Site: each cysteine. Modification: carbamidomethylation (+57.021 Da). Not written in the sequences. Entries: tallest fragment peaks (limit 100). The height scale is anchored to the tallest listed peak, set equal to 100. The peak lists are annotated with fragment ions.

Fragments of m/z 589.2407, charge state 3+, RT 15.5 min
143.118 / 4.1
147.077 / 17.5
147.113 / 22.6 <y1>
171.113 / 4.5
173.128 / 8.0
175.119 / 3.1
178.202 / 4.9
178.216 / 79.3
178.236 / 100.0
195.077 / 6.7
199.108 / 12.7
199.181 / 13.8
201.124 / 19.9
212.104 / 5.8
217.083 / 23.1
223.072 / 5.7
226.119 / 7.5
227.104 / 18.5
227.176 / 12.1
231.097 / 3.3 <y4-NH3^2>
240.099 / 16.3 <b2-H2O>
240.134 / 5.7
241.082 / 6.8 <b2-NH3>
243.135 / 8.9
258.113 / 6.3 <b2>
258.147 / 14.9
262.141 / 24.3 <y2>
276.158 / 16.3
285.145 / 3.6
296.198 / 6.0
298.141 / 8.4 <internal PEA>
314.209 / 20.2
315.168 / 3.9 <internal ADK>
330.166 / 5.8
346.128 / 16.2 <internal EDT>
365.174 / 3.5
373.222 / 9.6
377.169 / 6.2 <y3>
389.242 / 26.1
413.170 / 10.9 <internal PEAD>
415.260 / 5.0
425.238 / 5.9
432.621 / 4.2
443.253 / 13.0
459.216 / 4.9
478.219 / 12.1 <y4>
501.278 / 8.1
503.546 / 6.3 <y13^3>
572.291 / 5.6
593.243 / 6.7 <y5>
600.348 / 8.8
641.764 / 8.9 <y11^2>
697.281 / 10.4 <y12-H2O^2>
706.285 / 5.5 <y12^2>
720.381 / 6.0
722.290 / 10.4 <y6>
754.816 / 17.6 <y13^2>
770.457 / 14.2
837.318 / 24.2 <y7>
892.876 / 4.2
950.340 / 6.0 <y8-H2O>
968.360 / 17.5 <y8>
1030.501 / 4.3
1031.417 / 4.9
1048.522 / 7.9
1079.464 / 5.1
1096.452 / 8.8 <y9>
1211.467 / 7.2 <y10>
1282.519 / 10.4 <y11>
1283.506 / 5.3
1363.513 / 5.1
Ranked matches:
  EQPEADKMDEDTDDK, 0.99
PTMs: none
Elemental formula: C69H108N18O34S
Theoretical neutral mass: 1764.6996 Da
Error: +0.4 ppm
Precursor neutral mass: 1764.700 Da
Order not shown by the fragments: E1-Q2

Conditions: Source organism: Arabidopsis thaliana. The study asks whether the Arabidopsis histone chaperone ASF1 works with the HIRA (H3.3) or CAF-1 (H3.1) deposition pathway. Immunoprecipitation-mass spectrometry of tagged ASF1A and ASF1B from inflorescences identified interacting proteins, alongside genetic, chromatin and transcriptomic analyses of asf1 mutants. Conditions of this sample: strain: Col-0; method: IP-MS, 140 min gradient, Orbitrap. Proteolytic enzyme: trypsin. MS/MS fragmentation: HCD.